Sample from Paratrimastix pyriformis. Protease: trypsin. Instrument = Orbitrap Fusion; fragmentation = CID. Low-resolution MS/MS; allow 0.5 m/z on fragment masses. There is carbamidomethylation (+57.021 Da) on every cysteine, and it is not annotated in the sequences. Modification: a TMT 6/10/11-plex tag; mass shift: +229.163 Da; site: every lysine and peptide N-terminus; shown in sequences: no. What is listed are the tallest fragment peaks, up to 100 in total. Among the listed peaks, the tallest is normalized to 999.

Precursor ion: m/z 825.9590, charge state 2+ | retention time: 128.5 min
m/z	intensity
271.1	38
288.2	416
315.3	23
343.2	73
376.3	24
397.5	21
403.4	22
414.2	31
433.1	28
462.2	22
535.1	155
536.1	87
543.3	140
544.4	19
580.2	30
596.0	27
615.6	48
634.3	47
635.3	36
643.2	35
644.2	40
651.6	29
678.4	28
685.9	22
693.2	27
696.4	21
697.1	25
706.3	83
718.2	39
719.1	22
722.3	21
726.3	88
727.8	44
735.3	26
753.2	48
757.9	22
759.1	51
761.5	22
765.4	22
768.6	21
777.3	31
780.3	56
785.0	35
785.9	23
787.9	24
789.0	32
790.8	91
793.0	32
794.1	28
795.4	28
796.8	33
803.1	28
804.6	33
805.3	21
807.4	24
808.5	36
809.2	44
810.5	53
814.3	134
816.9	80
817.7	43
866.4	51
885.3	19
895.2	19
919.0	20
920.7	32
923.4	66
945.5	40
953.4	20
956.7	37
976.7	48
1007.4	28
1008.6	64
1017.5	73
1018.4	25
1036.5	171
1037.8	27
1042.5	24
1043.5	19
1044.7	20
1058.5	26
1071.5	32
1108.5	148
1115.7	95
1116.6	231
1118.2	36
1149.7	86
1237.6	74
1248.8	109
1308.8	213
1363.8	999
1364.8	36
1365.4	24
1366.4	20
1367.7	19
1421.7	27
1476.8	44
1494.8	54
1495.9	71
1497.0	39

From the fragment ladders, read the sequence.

Precursor (2+) at m/z 825.9590: neutral mass 1649.903 Da.

y series read C-terminus first; origin at water plus a proton (19.018):
y2 288.2: +269.2 = tentatively L/I + R, order unknown
y 945.5: +657.3 = an unread stretch
y 1108.5: +163.0 = Y
y 1237.6: +129.1 = E
y 1308.8: +71.2 = A
The last y ion falls 342.1 short of MH+, which corresponds to L/I with the terminal +229.16

b ladder, read from the N-terminal end, beginning with a proton (1.007):
b1 343.2: +342.2 = L/I with the terminal +229.16
b2 414.2: +71.0 = A
b3 543.3: +129.1 = E
b4 706.3: +163.0 = Y
b5 866.4: +160.1 = C(+57.02)
b6 923.4: +57.0 = G
b7 1036.5: +113.1 = L/I
b8 1149.7: +113.2 = L/I
b9 1248.8: +99.1 = V
b10 1363.8: +115.0 = D
b11 1476.8: +113.0 = L/I
What is left from the last b ion to MH+ less water: 156.1 = R

The peptide IAEYCGILVDLR is the match, with a theoretical mass of 1649.901 Da. The masses do not tell L from I, so that choice is not read from the ladders.

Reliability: near certain
Matched peaks: 288.2 -> y2 | 945.5 -> y8 | 1108.5 -> y9 | 1237.6 -> y10 | 1308.8 -> y11 | 343.2 -> b1 | 414.2 -> b2 | 543.3 -> b3 | 706.3 -> b4 | 866.4 -> b5 | 923.4 -> b6 | 1036.5 -> b7 | 1149.7 -> b8 | 1248.8 -> b9 | 1363.8 -> b10 | 1476.8 -> b11 | 315.3 -> a1 | 678.4 -> a4 | 1008.6 -> a7 | 544.4 -> b3 isotope | 1364.8 -> b10 isotope